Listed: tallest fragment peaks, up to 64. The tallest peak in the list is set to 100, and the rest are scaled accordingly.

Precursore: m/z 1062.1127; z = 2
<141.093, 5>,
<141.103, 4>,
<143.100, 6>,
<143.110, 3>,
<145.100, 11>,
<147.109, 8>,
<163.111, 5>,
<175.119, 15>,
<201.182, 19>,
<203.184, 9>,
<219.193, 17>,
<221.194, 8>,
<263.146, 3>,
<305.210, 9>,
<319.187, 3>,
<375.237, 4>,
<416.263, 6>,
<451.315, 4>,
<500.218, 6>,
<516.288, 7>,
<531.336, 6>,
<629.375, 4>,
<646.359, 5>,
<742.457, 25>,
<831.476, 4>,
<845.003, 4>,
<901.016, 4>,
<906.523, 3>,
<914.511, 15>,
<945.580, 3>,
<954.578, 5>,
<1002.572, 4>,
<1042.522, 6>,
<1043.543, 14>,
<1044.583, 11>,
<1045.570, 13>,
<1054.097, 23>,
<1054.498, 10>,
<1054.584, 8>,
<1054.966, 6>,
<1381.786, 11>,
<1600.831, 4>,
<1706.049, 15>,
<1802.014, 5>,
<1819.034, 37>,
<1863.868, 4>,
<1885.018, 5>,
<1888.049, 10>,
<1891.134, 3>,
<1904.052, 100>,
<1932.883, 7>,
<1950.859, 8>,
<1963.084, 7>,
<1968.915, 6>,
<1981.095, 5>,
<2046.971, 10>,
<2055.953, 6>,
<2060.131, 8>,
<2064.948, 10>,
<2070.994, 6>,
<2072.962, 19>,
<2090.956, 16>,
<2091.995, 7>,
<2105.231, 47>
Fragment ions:
mz,ion
175.119,y1
516.288,y5
629.375,y6
742.457,y7
914.511,y9
1043.543,y10
954.578,y12 2+
1381.786,b7
1891.134,y12-NH3
945.580,y12-H2O 2+
831.476,b10-NH3 2+
Possible sequences:
1. NTK[iTRAQ8plex]K[iTRAQ8plex]EGDLIAAQAR | 99%
Modifications: an iTRAQ 8-plex tag on K3 and an iTRAQ 8-plex tag on K4
Molecular formula: C77[13C]14H159N27[15N]2O28
Precursor mass error: -9.9 ppm
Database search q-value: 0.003
Protein: Prelamin-A/C (LMNA, P02545)
Precursor neutral mass: 2122.211 Da
Residues whose order the peaks leave open: N1-T2, G6-D7, A10-A13

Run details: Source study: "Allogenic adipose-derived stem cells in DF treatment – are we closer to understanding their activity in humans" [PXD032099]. Sample: Homo sapiens. Digestion enzyme: trypsin. Instrument used: Q Exactive. Processing: isotope clusters collapsed and converted to charge 1; other peaks left as measured.